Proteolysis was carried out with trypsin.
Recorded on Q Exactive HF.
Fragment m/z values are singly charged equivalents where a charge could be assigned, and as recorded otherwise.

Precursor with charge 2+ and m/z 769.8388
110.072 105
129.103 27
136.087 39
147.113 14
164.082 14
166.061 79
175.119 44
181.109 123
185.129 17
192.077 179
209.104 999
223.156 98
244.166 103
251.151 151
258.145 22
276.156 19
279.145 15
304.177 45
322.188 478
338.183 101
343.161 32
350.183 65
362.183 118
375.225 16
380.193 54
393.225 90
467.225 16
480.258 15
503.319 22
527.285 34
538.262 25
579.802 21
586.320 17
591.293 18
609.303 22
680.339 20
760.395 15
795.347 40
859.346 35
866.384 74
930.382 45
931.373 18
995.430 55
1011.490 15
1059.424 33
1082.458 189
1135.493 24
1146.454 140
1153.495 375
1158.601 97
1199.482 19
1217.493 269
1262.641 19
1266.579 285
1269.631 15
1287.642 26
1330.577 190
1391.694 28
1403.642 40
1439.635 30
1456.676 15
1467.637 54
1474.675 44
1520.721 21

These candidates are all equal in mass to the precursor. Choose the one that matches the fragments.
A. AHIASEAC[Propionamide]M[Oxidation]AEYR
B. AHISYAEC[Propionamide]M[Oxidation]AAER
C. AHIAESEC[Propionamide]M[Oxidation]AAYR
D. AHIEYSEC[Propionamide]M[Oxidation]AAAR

Option A. Count the b and y ions that match: 17 for A, 6 for B, 13 for C and 6 for D.

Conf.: very likely
Identified fragments:
175.119  y1
338.183  y2
467.225  y3
538.262  y4
859.346  y6
930.382  y7
1059.424  y8
1146.454  y9
1217.493  y10
1330.577  y11
1467.637  y12
209.104  b2
322.188  b3
393.225  b4
480.258  b5
609.303  b6
680.339  b7
795.347  y6-CH4SO
866.384  y7-CH4SO
995.430  y8-CH4SO
1082.458  y9-CH4SO
1153.495  y10-CH4SO
1199.482  y10-H2O
1266.579  y11-CH4SO
1403.642  y12-CH4SO
304.177  b3-H2O
591.293  b6-H2O
181.109  a2
185.129  int. IA
223.156  int. HI-CO
251.151  int. HI
110.072  imm. H